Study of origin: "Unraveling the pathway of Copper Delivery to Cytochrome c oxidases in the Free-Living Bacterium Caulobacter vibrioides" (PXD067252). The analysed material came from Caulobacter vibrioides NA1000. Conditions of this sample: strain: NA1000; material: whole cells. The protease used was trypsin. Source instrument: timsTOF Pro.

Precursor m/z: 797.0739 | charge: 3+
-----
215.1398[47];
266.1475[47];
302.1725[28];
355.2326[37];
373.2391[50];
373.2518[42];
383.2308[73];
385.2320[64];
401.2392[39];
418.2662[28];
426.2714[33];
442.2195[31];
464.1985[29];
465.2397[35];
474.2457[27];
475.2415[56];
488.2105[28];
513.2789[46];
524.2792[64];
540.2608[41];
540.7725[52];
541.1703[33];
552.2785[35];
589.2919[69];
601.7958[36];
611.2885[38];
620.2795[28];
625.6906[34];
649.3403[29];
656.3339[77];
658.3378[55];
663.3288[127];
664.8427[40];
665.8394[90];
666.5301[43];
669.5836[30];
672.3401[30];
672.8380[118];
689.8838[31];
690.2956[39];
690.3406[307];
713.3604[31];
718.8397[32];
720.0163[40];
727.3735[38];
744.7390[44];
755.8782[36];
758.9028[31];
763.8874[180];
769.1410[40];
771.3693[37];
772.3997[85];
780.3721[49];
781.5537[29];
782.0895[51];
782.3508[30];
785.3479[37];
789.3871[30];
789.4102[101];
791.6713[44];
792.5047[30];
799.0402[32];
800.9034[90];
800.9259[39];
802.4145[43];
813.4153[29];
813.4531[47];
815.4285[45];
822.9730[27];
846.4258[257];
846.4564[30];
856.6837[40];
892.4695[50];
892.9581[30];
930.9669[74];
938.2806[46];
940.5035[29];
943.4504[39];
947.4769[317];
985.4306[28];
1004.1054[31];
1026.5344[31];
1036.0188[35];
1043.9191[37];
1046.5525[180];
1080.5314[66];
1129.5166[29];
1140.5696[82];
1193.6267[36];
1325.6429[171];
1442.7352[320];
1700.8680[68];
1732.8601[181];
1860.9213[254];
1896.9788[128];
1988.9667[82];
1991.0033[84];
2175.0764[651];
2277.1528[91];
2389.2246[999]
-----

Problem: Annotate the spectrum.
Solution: 2175.0764 (y20+), 1442.7352 (b13+), 947.4769 (y9+), 690.3406 (y6+), 846.4258 (y8+), 1860.9213 (y17+), 1732.8601 (y16+), 1046.5525 (y10+), 763.8874 (b14-NH3++), 1325.6429 (b12-H2O+), 1896.9788 (b18-NH3+), 663.3288 (b12-H2O++), 789.4102 (y7+), 800.9034 (b15++), 772.3997 (b14++), 1988.9667 (y18+), 930.9669 (y17++), 383.2308 (b4-H2O+), 589.2919 (y5+), 892.4695 (b17-NH3++), 780.3721 (y15-NH3++), 813.4531 (b7+), 215.1398 (b2+), 401.2392 (b4+), 1193.6267 (y11+), 1036.0188 (y19-NH3++), 465.2397 (y9-H2O++), 713.3604 (b13-NH3++), 672.3401 (b12++), 302.1725 (b3+), 474.2457 (y9++)

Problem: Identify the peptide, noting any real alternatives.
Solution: ITSVQQRPNDGFVTGVTLEDGR
Match probability: 99%
Runners-up: none

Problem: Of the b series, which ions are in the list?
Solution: b2, b3, b4, b7, b12, b13, b14 and b15.